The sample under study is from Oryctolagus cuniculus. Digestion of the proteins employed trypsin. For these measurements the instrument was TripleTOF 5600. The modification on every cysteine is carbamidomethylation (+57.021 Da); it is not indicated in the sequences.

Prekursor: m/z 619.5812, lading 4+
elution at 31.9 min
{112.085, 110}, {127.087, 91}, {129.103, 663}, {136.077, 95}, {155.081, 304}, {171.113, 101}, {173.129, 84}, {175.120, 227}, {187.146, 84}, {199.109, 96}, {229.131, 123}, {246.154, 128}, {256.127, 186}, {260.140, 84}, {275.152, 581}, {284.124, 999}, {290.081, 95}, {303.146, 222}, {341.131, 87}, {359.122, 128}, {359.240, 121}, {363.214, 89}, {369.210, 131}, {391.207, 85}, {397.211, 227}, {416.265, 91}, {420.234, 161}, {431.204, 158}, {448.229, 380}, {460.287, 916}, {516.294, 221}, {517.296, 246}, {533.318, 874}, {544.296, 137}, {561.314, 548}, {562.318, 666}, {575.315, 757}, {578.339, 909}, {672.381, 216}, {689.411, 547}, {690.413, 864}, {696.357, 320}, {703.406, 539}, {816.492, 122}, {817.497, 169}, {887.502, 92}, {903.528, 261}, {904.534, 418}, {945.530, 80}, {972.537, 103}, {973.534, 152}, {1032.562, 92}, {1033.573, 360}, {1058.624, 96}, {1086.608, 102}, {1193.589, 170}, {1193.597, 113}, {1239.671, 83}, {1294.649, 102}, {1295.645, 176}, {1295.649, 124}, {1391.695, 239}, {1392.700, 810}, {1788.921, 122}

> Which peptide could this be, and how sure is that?
RYAGLKPGELPTCESLKDTIAR
Est. probability: 99%
Not ruled out: none

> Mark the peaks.
284.124 internal PGE, 460.287 y4, 533.318 a5, 575.315 y5, 561.314 b5, 689.411 b6, 703.406 y6, 448.229 b4, 903.528 y8, 397.211 internal PGEL, 175.120 y1, 303.146 b2-NH3, 672.381 b6-NH3, 420.234 a4, 431.204 b4-NH3, 544.296 b5-NH3, 246.154 y2, 229.131 y2-NH3, 816.492 y7, 359.240 y3, 112.085 imm R-NH3, 972.537 b9, 136.077 imm Y, 1032.562 y9, 363.214 a3, 391.207 b3